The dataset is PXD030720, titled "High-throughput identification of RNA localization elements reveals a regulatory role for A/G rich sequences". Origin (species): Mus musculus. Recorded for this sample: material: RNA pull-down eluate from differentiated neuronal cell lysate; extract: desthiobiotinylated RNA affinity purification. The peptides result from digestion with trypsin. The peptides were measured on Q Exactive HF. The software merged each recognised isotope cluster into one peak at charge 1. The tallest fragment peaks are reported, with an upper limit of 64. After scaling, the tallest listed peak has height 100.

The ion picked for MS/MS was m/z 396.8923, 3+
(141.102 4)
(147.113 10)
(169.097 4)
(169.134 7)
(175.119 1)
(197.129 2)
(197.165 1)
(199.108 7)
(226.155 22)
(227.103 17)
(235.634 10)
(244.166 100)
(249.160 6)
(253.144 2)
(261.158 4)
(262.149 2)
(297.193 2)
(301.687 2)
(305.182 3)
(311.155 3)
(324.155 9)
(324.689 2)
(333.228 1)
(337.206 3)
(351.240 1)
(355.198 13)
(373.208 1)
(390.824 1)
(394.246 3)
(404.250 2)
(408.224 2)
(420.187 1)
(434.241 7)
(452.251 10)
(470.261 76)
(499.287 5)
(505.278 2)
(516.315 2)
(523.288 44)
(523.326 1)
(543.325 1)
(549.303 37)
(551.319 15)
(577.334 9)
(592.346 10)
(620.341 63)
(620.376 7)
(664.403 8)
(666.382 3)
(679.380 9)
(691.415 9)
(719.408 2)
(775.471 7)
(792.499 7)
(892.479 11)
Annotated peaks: 141.102 -> a2 | 147.113 -> y1 | 169.097 -> b2 | 169.134 -> PV-CO internal | 197.129 -> PV internal | 199.108 -> PE-CO internal | 226.155 -> y2-H2O | 227.103 -> PE internal | 235.634 -> y4++ | 244.166 -> y2 | 253.144 -> b5-H2O++ | 262.149 -> b5++ | 297.193 -> b3 | 324.155 -> PEP internal | 324.689 -> y6-H2O++ | 355.198 -> y3-H2O | 373.208 -> y3 | 394.246 -> b4 | 452.251 -> y4-H2O | 470.261 -> y4 | 505.278 -> b5-H2O | 523.288 -> b5 | 549.303 -> PKPEP internal | 551.319 -> y5-H2O | 592.346 -> a6 | 620.341 -> b6 | 666.382 -> y6 | 691.415 -> a7 | 719.408 -> b7 | 892.479 -> y8
First choice: APKPEPVPEPK
ID confidence: near certain
Modifications: none
Theoretical neutral mass: 1187.6550 Da
Mass error: +0.0 ppm
Bond coverage: 9 of 10
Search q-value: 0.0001
Taxon: Mus musculus
Residues the ladder does not order: A1-P2